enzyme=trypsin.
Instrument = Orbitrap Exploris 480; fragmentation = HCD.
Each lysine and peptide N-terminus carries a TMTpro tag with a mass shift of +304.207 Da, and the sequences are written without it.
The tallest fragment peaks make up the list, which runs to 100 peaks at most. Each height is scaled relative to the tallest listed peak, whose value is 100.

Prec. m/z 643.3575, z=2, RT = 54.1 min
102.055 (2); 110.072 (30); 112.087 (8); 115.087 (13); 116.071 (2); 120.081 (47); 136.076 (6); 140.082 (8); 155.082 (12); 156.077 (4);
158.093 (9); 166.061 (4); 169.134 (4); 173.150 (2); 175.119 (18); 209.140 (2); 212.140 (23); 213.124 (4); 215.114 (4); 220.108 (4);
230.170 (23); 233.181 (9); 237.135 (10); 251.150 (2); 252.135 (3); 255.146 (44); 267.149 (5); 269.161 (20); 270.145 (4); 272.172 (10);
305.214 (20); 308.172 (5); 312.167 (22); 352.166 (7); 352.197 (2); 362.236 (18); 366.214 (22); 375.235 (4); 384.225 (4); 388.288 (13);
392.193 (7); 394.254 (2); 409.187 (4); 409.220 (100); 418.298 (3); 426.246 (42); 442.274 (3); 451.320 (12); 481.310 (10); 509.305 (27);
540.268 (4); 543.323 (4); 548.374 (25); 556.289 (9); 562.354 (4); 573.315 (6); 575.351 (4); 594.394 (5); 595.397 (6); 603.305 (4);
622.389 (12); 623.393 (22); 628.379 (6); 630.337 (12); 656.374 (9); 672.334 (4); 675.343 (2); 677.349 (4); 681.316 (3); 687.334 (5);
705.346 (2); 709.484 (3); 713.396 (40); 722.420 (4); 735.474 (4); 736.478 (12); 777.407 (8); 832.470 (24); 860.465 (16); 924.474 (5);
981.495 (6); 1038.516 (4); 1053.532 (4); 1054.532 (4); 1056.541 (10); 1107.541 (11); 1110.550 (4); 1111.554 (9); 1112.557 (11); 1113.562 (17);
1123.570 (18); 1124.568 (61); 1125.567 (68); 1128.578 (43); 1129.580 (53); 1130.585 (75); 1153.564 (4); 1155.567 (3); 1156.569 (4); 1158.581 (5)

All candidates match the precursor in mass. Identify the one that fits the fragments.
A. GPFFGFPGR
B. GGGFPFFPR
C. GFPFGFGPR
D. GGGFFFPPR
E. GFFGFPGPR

E (GFFGFPGPR).

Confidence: secure, 99%
Fragment annotation: y1 (175.119), y2 (272.172), y4 (426.246), y5 (573.315), y6 (630.337), y7 (777.407), y8 (924.474), b1 (362.236), b2 (509.305), b3 (656.374), b4 (713.396), b5 (860.465), y1-NH3 (158.093), y2-NH3 (255.146), y3-NH3 (312.167), y4-NH3 (409.220), y5-NH3 (556.289), a2 (481.310), a3 (628.379), a5 (832.470), PGP internal (252.135), FFG internal (352.166), immonium R-NH3 (112.087), immonium F (120.081), cleaved tag (305.214)